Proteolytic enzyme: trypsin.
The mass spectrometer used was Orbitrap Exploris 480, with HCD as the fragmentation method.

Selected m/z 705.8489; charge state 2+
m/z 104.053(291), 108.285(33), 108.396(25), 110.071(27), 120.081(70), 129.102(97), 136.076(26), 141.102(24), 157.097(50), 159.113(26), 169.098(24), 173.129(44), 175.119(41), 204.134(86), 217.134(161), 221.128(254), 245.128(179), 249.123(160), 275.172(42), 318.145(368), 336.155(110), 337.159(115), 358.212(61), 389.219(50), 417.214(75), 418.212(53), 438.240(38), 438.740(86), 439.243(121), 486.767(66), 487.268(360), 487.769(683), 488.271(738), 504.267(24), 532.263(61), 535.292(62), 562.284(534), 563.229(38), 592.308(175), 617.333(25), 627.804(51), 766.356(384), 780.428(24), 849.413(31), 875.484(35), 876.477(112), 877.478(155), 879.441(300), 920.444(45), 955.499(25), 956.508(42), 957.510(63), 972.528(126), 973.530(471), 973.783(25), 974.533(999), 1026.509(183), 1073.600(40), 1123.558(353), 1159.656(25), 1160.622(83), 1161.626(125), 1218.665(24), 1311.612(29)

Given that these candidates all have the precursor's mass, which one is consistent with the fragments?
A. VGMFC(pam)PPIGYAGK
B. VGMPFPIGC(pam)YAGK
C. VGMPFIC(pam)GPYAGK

The answer is C. The matched b and y ions number 8 for A, 11 for B and 14 for C.

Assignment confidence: 0.90
Ion assignments:
mz,ion
104.05,imm(M)
120.08,imm(F)
129.10,a2
136.08,imm(Y)
157.10,b2
204.13,y2
275.17,y3
318.15,int(GPY)
358.21,int(PFI)
438.24,y4
504.27,a5
532.26,b5
535.29,y5
562.28,y10^2
592.31,y6
627.80,y11^2
766.36,y7
879.44,y8
1026.51,y9
1123.56,y10
1311.61,y12